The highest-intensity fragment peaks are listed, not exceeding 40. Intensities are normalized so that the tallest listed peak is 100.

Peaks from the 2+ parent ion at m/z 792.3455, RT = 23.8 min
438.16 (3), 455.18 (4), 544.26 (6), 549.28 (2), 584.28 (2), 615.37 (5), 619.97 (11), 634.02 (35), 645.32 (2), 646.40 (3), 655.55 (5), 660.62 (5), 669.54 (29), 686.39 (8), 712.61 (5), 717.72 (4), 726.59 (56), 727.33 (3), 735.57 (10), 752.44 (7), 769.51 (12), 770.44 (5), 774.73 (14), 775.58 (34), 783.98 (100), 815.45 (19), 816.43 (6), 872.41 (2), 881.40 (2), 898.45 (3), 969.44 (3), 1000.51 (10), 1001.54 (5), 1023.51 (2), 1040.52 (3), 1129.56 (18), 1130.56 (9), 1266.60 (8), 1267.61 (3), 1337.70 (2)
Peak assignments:
455.18 → y4+
584.28 → y5+ +E
769.51 → y7+ +GQ
898.45 → y8+ +E
969.44 → y9+ +A
1040.52 → y10+ +A
544.26 → b4+
615.37 → b5+ +A
686.39 → b6+ +A
815.45 → b7+ +E
872.41 → b8+ +G
1000.51 → b9+ +Q
1129.56 → b10+ +E
1266.60 → b11+ +H
634.02 → b11++
1337.70 → b12+ +A
726.59 → b13++ +N
438.16 → y4-NH3+
752.44 → y7-NH3+
881.40 → y8-NH3+
1023.51 → y10-NH3+
669.54 → b12++ or b6-NH3+
770.44 → y7+ isotope
816.43 → b7+ isotope
1001.54 → b9+ isotope
1130.56 → b10+ isotope
1267.61 → b11+ isotope
Shortlist:
#1 (pyro)-QRFEAAEGQEHANN	99%
PTMs: cyclisation to pyroglutamate on the N-terminus
Monoisotopic mass: 1582.6760 Da
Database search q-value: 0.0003
Order not shown by the fragments: Q1-E4

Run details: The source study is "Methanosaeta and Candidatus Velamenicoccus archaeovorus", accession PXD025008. Recorded for this sample: run type: fraction series; organism: Methanosaeta and Candidatus Velamenicoccus archaeovorus (enrichment culture); material: cells; medium: methanogenic medium with limonene as carbon source; fraction: gel slice 10. Protease: trypsin. MS2 spectra: CID, acquired on LTQ Orbitrap Velos. Low-resolution MS/MS; allow 0.5 m/z on fragment masses.